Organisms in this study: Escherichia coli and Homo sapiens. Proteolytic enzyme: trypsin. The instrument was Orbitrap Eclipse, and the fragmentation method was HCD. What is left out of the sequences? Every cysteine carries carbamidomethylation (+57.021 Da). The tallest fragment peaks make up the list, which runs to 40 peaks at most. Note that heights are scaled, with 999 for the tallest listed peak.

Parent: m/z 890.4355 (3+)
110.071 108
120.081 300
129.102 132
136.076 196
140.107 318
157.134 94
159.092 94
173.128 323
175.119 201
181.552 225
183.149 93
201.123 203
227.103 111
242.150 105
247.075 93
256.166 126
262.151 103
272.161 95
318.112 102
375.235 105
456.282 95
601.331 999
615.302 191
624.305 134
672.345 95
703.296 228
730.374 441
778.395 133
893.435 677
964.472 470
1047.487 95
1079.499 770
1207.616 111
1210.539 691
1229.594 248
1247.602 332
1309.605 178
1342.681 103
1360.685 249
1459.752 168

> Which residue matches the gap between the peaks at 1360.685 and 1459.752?
The separation is 99.067, consistent with valine (V) at residue mass 99.068.

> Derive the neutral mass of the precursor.
2668.285 Da, which is the difference m/z − 1.00728 multiplied by 3.

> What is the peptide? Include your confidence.
SIAK[Propionyl]FFDHSGTLVMDAYEPEISR (probable, 90%)

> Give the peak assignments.
110.071 imm. H, 120.081 imm. F, 136.076 imm. Y, 173.128 a_2, 175.119 y_1, 201.123 b_2, 227.103 int EP, 247.075 int MD, 256.166 int AK[Propionyl], 262.151 y_2, 272.161 b_3, 318.112 int MDA, 375.235 y_3, 456.282 b_4, 601.331 y_5, 615.302 b_11-H2O++, 624.305 b_11++, 730.374 y_6, 893.435 y_7, 964.472 y_8, 1079.499 y_9, 1210.539 y_10, 1229.594 b_11-H2O, 1247.602 b_11, 1309.605 y_11, 1342.681 b_12-H2O, 1360.685 b_12, 1459.752 b_13